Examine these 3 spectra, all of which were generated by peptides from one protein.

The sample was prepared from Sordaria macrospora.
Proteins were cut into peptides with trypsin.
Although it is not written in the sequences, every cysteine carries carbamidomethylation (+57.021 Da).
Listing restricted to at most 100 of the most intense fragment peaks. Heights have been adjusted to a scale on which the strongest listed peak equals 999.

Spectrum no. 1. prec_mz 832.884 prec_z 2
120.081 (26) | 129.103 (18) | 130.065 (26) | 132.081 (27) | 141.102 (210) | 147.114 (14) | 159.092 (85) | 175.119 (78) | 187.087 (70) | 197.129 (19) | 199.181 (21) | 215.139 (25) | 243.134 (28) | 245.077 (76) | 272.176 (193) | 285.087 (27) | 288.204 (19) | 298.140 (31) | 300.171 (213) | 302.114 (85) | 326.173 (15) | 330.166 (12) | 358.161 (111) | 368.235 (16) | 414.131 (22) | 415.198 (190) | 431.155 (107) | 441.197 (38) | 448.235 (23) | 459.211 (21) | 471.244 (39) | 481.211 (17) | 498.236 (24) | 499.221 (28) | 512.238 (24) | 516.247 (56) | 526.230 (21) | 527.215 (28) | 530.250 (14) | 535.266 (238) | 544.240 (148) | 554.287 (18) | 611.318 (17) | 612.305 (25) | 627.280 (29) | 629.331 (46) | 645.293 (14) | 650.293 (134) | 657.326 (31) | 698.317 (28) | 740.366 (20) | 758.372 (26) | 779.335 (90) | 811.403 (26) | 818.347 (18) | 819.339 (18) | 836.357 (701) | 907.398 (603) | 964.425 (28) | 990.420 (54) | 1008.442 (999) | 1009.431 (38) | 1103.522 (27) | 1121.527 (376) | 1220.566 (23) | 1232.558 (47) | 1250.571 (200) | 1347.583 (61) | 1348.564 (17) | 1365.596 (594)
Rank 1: LWDELTAGEDSCIR
ID confidence: 0.99
Peak annotations:
ion	m/z
imm. W	159.092
y(1)	175.119
internal LT-H2O	197.129
internal LT	215.139
internal EL	243.134
internal DE	245.077
a(2)	272.176
y(2)	288.204
b(2)	300.171
internal WD	302.114
internal DEL	358.161
b(3)	415.198
internal WDE	431.155
y(3)	448.235
internal DELT	459.211
a(4)	516.247
b(4)-H2O	526.230
y(4)	535.266
b(4)	544.240
a(5)	629.331
y(5)	650.293
b(5)	657.326
b(6)-H2O	740.366
b(6)	758.372
y(6)	779.335
b(7)-H2O	811.403
y(7)-H2O	818.347
y(7)	836.357
y(8)	907.398
y(9)	1008.442
y(10)-H2O	1103.522
y(10)	1121.527
y(11)-H2O	1232.558
y(11)	1250.571
y(12)-H2O	1347.583
y(12)-NH3	1348.564
y(12)	1365.596

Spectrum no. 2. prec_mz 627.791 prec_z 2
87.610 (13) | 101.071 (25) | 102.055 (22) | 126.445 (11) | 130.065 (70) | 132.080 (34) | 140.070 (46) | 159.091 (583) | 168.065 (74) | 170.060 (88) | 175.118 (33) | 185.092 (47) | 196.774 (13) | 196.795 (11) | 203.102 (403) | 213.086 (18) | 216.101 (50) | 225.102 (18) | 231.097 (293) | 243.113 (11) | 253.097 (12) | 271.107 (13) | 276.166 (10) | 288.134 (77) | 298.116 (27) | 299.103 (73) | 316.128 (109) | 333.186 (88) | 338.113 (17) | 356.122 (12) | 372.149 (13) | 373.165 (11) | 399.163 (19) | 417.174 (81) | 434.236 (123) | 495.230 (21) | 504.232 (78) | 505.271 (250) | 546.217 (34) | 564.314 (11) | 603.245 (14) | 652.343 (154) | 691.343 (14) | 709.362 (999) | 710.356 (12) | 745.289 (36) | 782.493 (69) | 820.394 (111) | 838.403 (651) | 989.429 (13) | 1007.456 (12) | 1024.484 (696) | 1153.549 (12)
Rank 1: TEWEGFATGTR
ID confidence: 0.99
Peak annotations:
ion	m/z
imm. E	102.055
imm. W	159.091
y(1)	175.118
a(2)	203.102
b(2)-H2O	213.086
b(2)	231.097
y(2)	276.166
internal EW-CO	288.134
internal EW-H2O	298.116
internal EW	316.128
y(3)	333.186
b(3)-H2O	399.163
b(3)	417.174
y(4)	434.236
y(9)-NH3 2+	504.232
y(5)	505.271
b(4)	546.217
b(5)	603.245
y(6)	652.343
y(7)-H2O	691.343
y(7)	709.362
y(8)-H2O	820.394
y(8)	838.403
y(9)-NH3	1007.456
y(9)	1024.484

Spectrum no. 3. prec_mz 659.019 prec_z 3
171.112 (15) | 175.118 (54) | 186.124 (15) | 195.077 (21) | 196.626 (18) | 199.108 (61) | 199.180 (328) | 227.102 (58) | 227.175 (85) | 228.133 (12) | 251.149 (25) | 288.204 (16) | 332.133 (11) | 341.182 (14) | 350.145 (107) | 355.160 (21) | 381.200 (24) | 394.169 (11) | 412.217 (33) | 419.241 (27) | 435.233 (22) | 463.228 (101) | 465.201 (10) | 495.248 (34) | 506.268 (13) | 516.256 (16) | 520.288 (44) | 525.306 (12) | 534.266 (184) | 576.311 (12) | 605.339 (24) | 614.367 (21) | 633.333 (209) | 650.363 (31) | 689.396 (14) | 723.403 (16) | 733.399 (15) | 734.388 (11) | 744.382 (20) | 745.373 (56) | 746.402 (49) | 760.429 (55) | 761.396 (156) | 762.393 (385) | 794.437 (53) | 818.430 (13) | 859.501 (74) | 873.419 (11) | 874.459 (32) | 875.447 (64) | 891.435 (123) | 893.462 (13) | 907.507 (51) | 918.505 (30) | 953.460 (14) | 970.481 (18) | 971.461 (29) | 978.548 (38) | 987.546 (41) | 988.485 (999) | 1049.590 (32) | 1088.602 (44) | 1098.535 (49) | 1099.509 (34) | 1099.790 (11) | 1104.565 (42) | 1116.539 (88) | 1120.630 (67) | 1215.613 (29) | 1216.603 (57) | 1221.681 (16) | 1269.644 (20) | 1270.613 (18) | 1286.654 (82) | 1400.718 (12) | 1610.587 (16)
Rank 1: LLPDHLAVQPEQNTMLR
ID confidence: 0.99
Peak annotations:
ion	m/z
internal AV	171.112
y(1)	175.118
internal PE-CO	199.108
a(2)	199.180
internal PE	227.102
b(2)	227.175
internal VQ	228.133
internal HL	251.149
y(2)	288.204
internal PDH	350.145
internal QPE	355.160
y(3)	419.241
internal LPDH	463.228
y(4)	520.288
internal PDHLA	534.266
b(5)	576.311
internal PDHLAV	633.333
b(6)	689.396
y(6)-H2O	744.382
y(6)-NH3	745.373
b(7)	760.429
y(6)	762.393
b(8)	859.501
y(7)-H2O	873.419
y(7)	891.435
y(8)-H2O	970.481
y(8)-NH3	971.461
b(9)	987.546
y(8)	988.485
y(9)-H2O	1098.535
y(9)-NH3	1099.509
y(9)	1116.539
y(10)	1215.613
y(11)	1286.654

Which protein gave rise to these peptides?
Amidohydrolase-related domain-containing protein (SMACR_08732, A0A8S9A374).

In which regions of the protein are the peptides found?
TEWEGFATGTR (92-102), LWDELTAGEDSCIR (330-343), LLPDHLAVQPEQNTMLR (358-374).

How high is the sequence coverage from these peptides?
They cover 8% of the protein, 42 of its 559 residues.